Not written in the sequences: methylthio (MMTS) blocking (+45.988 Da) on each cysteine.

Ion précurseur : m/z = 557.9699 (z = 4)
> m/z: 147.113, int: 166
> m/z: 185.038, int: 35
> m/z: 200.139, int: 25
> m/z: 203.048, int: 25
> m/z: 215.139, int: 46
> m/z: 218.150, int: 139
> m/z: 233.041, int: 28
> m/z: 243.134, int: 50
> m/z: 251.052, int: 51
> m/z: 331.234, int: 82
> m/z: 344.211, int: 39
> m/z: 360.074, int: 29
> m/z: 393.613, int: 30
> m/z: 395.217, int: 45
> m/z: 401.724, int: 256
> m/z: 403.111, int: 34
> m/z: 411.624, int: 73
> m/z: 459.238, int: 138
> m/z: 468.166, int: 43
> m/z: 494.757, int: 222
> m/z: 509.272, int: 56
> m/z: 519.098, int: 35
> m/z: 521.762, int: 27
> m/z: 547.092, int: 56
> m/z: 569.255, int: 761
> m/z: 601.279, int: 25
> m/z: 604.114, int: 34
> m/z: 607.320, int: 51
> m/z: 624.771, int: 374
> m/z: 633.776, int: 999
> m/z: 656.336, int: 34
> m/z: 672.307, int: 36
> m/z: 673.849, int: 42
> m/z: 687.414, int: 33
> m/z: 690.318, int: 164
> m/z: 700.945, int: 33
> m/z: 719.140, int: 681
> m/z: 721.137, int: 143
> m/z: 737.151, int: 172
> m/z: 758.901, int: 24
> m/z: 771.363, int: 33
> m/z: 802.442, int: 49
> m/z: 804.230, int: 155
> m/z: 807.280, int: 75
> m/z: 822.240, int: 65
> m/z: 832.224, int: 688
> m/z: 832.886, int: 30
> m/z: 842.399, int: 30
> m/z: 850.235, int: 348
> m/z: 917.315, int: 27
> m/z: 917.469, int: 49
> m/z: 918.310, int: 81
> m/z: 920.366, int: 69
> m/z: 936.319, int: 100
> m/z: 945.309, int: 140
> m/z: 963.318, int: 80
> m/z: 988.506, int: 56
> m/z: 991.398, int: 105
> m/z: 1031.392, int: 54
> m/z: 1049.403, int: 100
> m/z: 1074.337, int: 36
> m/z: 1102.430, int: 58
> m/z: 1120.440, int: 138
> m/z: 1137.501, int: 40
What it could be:
- ECCHGDLLECADDRAELAK 0.99
Theoretical neutral mass: 2227.8499 Da
Precursor error: +0.3 ppm
Explained intensity: 77%
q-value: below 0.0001
Taxon: Mus musculus
Observed mass: 2227.850 Da
Residues whose order the peaks leave open: E1-C3, G5-D6, R14-E16
Annotated peaks: [(147.113, "y(1)"), (200.139, "y(2)-H2O"), (215.139, "internal LE-CO"), (218.150, "y(2)"), (243.134, "internal LE"), (251.052, "a(2)"), (331.234, "y(3)"), (344.211, "y(6)++"), (360.074, "b(6)-H2O++"), (401.724, "y(7)++"), (459.238, "y(8)++"), (494.757, "y(9)++"), (547.092, "b(4)-H2O"), (569.255, "y(10)++"), (601.279, "y(16)+++"), (604.114, "b(5)-H2O"), (624.771, "y(11)-H2O++"), (633.776, "y(11)++"), (687.414, "y(6)"), (690.318, "y(12)++"), (719.140, "b(6)-H2O"), (737.151, "b(6)"), (802.442, "y(7)"), (822.240, "a(7)"), (832.224, "b(7)-H2O"), (832.886, "y(15)++"), (850.235, "b(7)"), (917.469, "y(8)"), (945.309, "b(8)-H2O"), (963.318, "b(8)"), (988.506, "y(9)"), (1137.501, "y(10)")]

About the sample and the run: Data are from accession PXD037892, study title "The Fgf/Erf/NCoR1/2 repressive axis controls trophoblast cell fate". Sample species: Mus musculus. Conditions of this sample: strain: TSGFP trophoblast stem cell line; material: trophoblast stem cells; genotype: Tbl1x-3xFlag overexpression; treatment: PD0325901; dose: 3 µM; extract: anti-FLAG co-immunoprecipitation of nuclear extract, on-bead digest; method: Orbitrap Fusion Lumos. Protein cleavage by trypsin. The experiment used HCD for fragmentation.